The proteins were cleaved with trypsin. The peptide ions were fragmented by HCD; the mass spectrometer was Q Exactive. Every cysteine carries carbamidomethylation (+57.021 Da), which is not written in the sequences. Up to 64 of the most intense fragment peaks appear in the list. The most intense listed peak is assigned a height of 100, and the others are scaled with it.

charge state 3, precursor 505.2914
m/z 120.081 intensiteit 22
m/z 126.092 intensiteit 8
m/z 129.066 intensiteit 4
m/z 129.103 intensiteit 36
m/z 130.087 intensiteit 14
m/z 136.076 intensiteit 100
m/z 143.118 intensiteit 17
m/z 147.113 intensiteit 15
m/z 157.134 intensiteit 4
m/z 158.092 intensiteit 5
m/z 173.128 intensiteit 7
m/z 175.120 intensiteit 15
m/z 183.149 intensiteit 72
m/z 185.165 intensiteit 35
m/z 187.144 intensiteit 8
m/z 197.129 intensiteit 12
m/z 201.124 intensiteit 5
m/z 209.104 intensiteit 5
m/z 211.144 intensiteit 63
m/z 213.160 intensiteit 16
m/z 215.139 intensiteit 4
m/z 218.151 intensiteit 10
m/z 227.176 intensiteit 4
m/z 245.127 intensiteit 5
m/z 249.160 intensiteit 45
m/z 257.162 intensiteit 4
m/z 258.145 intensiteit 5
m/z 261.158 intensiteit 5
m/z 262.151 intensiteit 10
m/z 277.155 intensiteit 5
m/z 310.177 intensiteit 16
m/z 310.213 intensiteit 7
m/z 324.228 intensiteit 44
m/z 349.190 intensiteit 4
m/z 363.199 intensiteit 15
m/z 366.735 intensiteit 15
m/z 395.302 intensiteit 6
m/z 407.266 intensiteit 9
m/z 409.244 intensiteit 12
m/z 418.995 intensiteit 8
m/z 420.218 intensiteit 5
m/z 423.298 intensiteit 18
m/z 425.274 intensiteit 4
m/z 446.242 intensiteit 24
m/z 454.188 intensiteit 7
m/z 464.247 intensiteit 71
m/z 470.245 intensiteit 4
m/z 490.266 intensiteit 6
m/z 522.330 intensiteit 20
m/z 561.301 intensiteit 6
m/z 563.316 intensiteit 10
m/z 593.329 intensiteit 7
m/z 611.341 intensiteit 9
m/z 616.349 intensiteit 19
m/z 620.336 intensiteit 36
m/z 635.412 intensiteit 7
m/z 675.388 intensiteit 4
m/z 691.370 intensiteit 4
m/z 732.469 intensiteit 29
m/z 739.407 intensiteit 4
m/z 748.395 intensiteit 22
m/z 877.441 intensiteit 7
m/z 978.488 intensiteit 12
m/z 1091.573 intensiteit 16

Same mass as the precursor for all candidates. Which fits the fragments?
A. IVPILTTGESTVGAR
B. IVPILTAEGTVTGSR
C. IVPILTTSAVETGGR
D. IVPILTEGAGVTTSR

Option: D; peptide: IVPILTEGAGVTTSR. b and y ions with a match: 7 for A, 10 for B, 7 for C and 14 for D.

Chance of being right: 0.99
Interpreted peaks: 158.09 -> y1-NH3; 175.12 -> y1; 185.17 -> a2; 213.16 -> b2; 245.13 -> y2-NH3; 258.15 -> int(GVT); 262.15 -> y2; 310.21 -> b3; 324.23 -> int(PIL); 363.20 -> y3; 395.30 -> a4; 423.30 -> b4; 425.27 -> int(PILT); 446.24 -> y4-H2O; 464.25 -> y4; 563.32 -> y5; 611.34 -> int(PILTEG); 620.34 -> y6; 691.37 -> y7; 748.40 -> y8; 877.44 -> y9; 978.49 -> y10; 1091.57 -> y11